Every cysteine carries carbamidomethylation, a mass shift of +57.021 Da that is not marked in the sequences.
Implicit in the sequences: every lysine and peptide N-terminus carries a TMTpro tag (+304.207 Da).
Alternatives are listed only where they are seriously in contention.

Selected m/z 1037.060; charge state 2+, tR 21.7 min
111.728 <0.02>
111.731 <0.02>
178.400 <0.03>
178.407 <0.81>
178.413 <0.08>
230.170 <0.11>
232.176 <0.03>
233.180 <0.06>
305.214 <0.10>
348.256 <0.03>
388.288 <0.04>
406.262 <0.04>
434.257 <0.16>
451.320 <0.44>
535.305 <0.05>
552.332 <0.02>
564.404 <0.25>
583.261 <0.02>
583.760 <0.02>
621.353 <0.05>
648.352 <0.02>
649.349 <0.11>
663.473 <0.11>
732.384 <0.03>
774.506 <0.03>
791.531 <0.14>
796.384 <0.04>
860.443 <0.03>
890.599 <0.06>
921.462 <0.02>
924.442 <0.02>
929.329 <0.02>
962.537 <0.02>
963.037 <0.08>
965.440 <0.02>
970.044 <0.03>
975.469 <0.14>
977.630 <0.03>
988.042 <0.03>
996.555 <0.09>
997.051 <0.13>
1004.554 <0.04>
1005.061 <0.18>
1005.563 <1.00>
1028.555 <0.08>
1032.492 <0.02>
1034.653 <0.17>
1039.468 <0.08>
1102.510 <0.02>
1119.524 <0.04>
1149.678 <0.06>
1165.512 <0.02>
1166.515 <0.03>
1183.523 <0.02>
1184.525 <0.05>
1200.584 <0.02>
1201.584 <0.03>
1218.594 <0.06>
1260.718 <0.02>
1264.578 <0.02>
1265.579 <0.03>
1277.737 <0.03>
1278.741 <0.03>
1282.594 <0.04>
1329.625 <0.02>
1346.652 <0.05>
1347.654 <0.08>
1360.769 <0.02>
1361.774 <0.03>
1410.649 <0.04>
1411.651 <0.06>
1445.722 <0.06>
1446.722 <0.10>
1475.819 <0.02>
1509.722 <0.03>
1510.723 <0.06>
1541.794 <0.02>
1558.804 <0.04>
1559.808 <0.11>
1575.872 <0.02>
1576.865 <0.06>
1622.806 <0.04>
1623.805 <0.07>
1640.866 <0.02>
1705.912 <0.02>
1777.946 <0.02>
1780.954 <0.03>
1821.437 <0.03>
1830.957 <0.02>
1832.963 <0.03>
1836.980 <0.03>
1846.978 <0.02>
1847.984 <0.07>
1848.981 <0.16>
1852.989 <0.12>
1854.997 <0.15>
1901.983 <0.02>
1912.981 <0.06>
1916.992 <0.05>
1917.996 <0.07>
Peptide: ETNM[Oxidation]QDGSVQVIK
Assignment confidence: confident, 99%
PTMs: oxidation on M4 | Molecular formula: C75[13C]14H151N19[15N]4O30S | Calculated mass: 2072.1069 Da | Matched intensity: 45% | Bond coverage: 12 of 12 | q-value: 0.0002 | Protein match: Protein kintoun (DNAAF2, Q9NVR5) | Protein positions: 806-818 | Residues the ladder does not order: none
Annotated peaks:
intact tag	305.214
a1	406.262
b1	434.257
y1	451.320
b2	535.305
y2	564.404
a3	621.353
b3	649.349
y3	663.473
b4-CH4SO	732.384
y4-NH3	774.506
y4	791.531
b4	796.384
b5-CH4SO	860.443
y5	890.599
b5	924.442
b6-CH4SO	975.469
y6	977.630
prec-CH4SO(2+)	1005.061
prec-NH3(2+)	1028.555
b7-CH4SO	1032.492
y7	1034.653
b6	1039.468
b8-CH4SO	1119.524
y8	1149.678
b8-H2O	1165.512
b8-H2O 13C	1166.515
b8	1183.523
b9-CH4SO	1218.594
y9-NH3	1260.718
b9-H2O	1264.578
y9	1277.737
y9 13C	1278.741
b9	1282.594
b10-CH4SO	1346.652
b10-CH4SO 13C	1347.654
y10-CH4SO	1360.769
y10-CH4SO 13C	1361.774
b10	1410.649
b10 13C	1411.651
b11-CH4SO	1445.722
b11-CH4SO 13C	1446.722
b11	1509.722
b12-CH4SO	1558.804
y12-CH4SO	1575.872
b12	1622.806
b12 13C	1623.805

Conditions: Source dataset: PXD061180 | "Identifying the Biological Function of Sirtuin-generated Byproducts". The material is from Homo sapiens. The sample: strain: HCT116; material: cell lysate; extract: soluble fraction after 48-58 °C heat gradient; multiplexed treatments: water control, O-acetyl-ADP-ribose, ADP-ribose, nicotinamide, NAD, AMP (1 mM each). Digest: trypsin. Instrument: Orbitrap Fusion Lumos (fragmentation by HCD).